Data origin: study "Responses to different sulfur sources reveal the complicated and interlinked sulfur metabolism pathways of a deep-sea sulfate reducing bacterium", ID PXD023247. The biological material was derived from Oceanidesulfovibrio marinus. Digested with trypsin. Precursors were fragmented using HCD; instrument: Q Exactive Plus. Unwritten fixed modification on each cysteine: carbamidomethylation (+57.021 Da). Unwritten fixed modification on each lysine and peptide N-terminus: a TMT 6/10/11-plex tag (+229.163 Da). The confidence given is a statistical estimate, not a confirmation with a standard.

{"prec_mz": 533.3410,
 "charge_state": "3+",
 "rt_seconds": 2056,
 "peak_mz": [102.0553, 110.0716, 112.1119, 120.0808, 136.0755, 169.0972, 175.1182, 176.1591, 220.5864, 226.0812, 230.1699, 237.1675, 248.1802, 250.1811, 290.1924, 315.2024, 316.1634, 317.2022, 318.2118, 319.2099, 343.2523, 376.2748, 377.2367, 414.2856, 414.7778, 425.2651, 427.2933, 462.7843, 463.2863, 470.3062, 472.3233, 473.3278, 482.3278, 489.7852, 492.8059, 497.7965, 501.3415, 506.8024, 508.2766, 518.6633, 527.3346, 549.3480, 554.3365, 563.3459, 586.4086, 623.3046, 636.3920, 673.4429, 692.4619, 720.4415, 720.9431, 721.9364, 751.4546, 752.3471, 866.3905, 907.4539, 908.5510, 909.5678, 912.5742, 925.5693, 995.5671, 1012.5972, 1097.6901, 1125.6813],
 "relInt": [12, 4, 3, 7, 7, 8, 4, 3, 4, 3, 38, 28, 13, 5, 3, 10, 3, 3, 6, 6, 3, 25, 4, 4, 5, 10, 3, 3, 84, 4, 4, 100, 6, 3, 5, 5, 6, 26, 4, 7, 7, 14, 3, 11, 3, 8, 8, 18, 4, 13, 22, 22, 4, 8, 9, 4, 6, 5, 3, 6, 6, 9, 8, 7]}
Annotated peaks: y2 at 473.3278; b6++ at 463.2863; tag ion at 230.1699; y2++ at 237.1675; b7++ at 506.8024; y1 at 376.2748; y4 at 673.4429; b8++ at 563.3459; b7 at 1012.5972; a8 at 1097.6901; b8 at 1125.6813; precursor-H2O+++ at 527.3346; b7-NH3 at 995.5671; b2-NH3 at 482.3278; b6 at 925.5693; b7-H2O++ at 497.7965; b2++ at 250.1811; b4-NH3 at 692.4619; b8-H2O++ at 554.3365; b3-NH3++ at 290.1924; b1 at 343.2523; y3 at 586.4086
Sequence: LRPLTDSIPK
Confidence: 0.99
Molecular formula: C67[13C]8H130N16[15N]2O19
Monoisotopic mass: 1596.9969 Da
Matched intensity: 59%
Bonds covered: 6 of 9
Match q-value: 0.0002
Measured neutral mass: 1597.001 Da